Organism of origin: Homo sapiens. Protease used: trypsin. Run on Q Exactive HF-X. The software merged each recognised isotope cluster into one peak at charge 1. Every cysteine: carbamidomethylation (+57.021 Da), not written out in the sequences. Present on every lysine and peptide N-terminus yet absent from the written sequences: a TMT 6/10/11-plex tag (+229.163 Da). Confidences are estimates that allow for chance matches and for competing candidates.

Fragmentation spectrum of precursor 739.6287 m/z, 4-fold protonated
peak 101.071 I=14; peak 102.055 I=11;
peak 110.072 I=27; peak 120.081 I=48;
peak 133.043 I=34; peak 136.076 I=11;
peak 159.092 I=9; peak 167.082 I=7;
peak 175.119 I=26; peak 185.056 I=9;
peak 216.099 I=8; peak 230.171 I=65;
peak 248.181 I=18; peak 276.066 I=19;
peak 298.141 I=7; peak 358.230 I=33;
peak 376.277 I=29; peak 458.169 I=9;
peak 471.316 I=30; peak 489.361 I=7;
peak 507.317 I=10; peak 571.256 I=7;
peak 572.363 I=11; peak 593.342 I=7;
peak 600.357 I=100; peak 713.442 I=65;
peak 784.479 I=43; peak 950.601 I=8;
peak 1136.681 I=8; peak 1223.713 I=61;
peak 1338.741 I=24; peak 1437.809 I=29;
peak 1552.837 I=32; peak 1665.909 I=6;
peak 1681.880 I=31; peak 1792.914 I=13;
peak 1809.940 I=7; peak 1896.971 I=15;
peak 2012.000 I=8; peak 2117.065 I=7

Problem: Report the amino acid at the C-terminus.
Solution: Arginine, written R.

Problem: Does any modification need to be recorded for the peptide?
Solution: No modification to report.

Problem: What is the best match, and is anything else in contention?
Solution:
* QIELACDSQEDVDSWKASFLR [0.99]

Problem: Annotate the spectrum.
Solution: 600.357 -> b3 | 713.442 -> b4 | 230.171 -> tag ion | 1223.713 -> y8 | 120.081 -> immonium F | 784.479 -> b5 | 133.043 -> immonium C(cam) | 358.230 -> b1 | 1552.837 -> y11 | 1681.880 -> y12 | 471.316 -> b2 | 1437.809 -> y10 | 175.119 -> y1 | 1338.741 -> y9 | 276.066 -> internal CD | 1896.971 -> y14 | 101.071 -> immonium Q | 1792.914 -> y13-NH3 | 102.055 -> immonium E | 572.363 -> a3 | 159.092 -> immonium W | 2012.000 -> y15 | 216.099 -> internal SQ | 950.601 -> y6 | 1136.681 -> y7 | 593.342 -> y5 | 1809.940 -> y13